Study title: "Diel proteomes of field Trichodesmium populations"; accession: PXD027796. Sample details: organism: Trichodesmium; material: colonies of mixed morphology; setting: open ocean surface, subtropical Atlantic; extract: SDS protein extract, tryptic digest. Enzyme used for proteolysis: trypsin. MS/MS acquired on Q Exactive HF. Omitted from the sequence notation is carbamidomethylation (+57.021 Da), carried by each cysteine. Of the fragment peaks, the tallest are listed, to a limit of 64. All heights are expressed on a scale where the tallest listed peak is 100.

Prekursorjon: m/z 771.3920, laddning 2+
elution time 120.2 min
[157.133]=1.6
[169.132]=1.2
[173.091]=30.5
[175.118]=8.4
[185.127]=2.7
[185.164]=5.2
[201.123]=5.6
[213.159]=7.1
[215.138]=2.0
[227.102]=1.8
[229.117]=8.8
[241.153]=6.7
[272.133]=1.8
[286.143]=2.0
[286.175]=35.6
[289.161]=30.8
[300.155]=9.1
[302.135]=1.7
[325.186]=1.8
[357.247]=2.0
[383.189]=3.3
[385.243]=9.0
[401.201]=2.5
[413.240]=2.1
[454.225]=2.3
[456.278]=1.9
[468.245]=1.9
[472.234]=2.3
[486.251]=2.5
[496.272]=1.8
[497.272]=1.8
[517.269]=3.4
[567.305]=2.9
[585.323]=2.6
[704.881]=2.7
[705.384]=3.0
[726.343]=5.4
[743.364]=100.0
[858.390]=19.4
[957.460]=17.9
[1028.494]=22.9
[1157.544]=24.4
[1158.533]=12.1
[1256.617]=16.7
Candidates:
1) TAIVEAVDPELDNR (confidence 99%)
PTMs: none
Formula: C65H108N18O25
Calculated monoisotopic mass: 1540.7733 Da
Bond coverage: 10 of 13
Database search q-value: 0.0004
Order not fixed by the main ion series: T1-A2, P9-E10, L11-D12
Explained peaks:
[157.133]=1.6 = int(AI-CO)
[169.132]=1.2 = ?
[173.091]=30.5 = b2
[175.118]=8.4 = y1
[185.127]=2.7 = int(AI)
[185.164]=5.2 = int(IV-CO)
[201.123]=5.6 = int(VE-CO)
[213.159]=7.1 = int(IV)
[215.138]=2.0 = ?
[227.102]=1.8 = int(PE)
[229.117]=8.8 = int(VE)
[241.153]=6.7 = ?
[272.133]=1.8 = y2-NH3
[286.143]=2.0 = ?
[286.175]=35.6 = b3
[289.161]=30.8 = y2
[300.155]=9.1 = int(VEA)
[302.135]=1.7 = ?
[325.186]=1.8 = ?
[357.247]=2.0 = a4
[383.189]=3.3 = int(AVDP)
[385.243]=9.0 = b4
[401.201]=2.5 = ?
[413.240]=2.1 = int(AIVE)
[454.225]=2.3 = ?
[456.278]=1.9 = ?
[468.245]=1.9 = ?
[472.234]=2.3 = ?
[486.251]=2.5 = ?
[496.272]=1.8 = b5-H2O
[497.272]=1.8 = ?
[517.269]=3.4 = y4
[567.305]=2.9 = b6-H2O
[585.323]=2.6 = b6
[704.881]=2.7 = ?
[705.384]=3.0 = ?
[726.343]=5.4 = y6-NH3
[743.364]=100.0 = y6
[858.390]=19.4 = y7
[957.460]=17.9 = y8
[1028.494]=22.9 = y9
[1157.544]=24.4 = y10
[1158.533]=12.1 = ?
[1256.617]=16.7 = y11